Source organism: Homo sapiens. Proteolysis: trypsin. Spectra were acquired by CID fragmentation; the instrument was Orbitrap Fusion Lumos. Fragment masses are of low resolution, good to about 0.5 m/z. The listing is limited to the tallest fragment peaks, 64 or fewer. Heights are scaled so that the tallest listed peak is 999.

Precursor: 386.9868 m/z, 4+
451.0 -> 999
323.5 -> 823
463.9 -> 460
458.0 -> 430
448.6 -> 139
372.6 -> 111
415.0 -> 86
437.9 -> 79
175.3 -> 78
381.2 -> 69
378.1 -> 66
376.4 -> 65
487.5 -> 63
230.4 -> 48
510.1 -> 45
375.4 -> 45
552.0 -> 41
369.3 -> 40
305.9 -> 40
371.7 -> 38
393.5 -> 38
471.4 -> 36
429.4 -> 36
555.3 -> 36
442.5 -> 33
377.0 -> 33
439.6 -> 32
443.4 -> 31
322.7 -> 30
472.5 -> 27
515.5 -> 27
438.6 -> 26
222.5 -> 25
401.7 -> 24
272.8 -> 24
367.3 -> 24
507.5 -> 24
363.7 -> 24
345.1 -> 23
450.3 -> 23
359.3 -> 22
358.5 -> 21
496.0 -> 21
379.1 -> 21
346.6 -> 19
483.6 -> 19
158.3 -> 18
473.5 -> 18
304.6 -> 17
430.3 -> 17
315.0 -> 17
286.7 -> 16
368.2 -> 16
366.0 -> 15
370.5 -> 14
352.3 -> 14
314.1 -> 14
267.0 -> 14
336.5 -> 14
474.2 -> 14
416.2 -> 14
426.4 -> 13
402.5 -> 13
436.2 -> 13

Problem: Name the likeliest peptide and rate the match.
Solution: [TMT6plex]-GREVNDLK[TMT6plex]R, almost certain, 99%

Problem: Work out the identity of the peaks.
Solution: 451.0 [b6(2+)], 323.5 [y3(2+)], 458.0 [b8(3+)], 372.6 [y4-NH3(2+)]

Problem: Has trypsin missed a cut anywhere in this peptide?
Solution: 2, on the C-terminal side of R2 and K8.

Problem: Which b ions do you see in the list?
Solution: b6 and b8.